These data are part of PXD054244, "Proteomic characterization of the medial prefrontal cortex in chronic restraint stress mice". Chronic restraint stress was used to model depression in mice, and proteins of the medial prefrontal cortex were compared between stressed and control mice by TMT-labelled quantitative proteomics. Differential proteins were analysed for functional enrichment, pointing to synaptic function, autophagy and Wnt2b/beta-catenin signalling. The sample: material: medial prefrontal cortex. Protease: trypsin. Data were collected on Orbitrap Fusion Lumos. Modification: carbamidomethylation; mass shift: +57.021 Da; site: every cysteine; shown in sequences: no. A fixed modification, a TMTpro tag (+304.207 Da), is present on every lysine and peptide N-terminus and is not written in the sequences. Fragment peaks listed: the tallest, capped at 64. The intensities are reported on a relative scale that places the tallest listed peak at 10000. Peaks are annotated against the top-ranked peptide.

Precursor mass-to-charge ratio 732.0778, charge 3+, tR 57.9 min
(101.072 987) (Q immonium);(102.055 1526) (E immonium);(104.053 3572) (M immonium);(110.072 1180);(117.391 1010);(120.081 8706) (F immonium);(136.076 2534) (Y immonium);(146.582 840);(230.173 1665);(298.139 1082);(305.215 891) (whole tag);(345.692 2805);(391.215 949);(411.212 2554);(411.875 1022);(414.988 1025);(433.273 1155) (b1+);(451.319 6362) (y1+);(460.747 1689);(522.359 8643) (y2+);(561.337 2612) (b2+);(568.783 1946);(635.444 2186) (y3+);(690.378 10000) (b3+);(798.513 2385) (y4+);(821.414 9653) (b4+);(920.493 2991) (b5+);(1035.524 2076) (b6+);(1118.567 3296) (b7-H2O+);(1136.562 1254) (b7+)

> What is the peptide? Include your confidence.
1. QQEMVDTFLYLAK, very strong, 99%

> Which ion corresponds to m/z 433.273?
At m/z 433.273 the ion is b1+, which denotes the first residue (Q), charge 1+.

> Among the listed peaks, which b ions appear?
b1, b2, b3, b4, b5, b6 and b7.